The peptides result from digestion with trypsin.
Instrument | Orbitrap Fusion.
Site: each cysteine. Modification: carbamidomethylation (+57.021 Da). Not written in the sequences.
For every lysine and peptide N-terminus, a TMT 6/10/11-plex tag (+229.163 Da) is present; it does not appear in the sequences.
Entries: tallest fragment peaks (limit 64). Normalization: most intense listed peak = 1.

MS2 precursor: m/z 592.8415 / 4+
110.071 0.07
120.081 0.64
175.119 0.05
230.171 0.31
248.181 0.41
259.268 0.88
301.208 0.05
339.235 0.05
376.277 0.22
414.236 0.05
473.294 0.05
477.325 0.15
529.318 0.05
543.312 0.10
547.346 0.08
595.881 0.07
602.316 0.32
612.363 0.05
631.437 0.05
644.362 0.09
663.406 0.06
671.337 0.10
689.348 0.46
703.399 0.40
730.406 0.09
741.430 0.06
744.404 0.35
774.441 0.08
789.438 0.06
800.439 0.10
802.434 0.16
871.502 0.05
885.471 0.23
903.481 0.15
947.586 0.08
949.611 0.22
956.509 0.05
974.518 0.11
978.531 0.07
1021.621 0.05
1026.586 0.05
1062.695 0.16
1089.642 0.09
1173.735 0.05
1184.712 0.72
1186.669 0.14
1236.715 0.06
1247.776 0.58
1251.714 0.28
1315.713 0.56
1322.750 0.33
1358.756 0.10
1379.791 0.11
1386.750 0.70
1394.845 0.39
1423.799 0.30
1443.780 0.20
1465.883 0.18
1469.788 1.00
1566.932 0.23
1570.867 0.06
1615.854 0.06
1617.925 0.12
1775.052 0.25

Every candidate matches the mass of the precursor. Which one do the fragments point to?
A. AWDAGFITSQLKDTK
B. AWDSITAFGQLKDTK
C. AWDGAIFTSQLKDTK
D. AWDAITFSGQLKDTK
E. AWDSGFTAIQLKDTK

B, namely AWDSITAFGQLKDTK. Matched b and y ions by option: 7 for A, 15 for B, 7 for C, 9 for D and 8 for E.

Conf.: 0.99
Assignments: 120.08 is immonium F, 230.17 is cleaved tag, 301.21 is b1+, 376.28 is y1+, 477.33 is y2+, 595.88 is y6++, 602.32 is b3+, 671.34 is b4-H2O+, 689.35 is b4+, 774.44 is a5+, 802.43 is b5+, 885.47 is b6-H2O+, 903.48 is b6+, 949.61 is y4+, 956.51 is b7-H2O+, 974.52 is b7+, 1062.70 is y5+, 1173.74 is y6-NH3+, 1247.78 is y7+, 1394.85 is y8+, 1465.88 is y9+, 1566.93 is y10+